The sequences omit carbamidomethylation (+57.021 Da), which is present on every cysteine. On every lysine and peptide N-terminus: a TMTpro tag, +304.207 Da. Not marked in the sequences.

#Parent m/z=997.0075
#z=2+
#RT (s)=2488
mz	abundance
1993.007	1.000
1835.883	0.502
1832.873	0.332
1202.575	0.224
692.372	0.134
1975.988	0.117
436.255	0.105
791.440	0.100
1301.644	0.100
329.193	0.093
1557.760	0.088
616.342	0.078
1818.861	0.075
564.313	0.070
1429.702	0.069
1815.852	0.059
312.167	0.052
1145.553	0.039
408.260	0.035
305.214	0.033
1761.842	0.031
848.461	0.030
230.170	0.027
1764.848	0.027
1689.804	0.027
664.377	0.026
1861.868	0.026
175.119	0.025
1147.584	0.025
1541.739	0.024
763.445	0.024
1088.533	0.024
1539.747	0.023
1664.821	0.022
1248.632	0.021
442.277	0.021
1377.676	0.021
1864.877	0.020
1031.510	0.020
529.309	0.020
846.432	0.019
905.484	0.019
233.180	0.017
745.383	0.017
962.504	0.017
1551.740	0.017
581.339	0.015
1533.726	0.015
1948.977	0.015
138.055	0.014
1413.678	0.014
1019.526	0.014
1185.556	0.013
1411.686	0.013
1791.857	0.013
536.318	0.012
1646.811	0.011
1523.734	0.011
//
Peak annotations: {"175.119": "y1", "329.193": "y3", "442.277": "y4", "529.309": "y5", "616.342": "y6", "745.383": "y7", "846.432": "y8", "1031.510": "y10", "1088.533": "y11", "1145.553": "y12", "1202.575": "y13", "1301.644": "y14", "1429.702": "y15", "1557.760": "y16", "436.255": "b1", "564.313": "b2", "692.372": "b3", "791.440": "b4", "848.461": "b5", "905.484": "b6", "962.504": "b7", "1019.526": "b8", "1147.584": "b9", "1248.632": "b10", "1377.676": "b11", "1551.740": "b13", "1664.821": "b14", "312.167": "y3-NH3", "1185.556": "y13-NH3", "1411.686": "y15-H2O", "1539.747": "y16-H2O", "1533.726": "b13-H2O", "1646.811": "b14-H2O", "408.260": "a1", "536.318": "a2", "664.377": "a3", "763.445": "a4", "1523.734": "a13", "1993.007": "precursor", "305.214": "intact tag"}
Likeliest peptide: MQQVGGGGQTESSLPGR
P(correct): 0.99
PTMs: only the fixed ones
Mass error: -0.7 ppm
Intensity explained: 67%
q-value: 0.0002

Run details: This one is from Rattus norvegicus. Sample conditions: material: hippocampus; time: aged (70 weeks old at start); tmt mix: ethanol gavage and water gavage rats; fraction: 21. Cleavage enzyme: trypsin. Instrument: Q Exactive HF.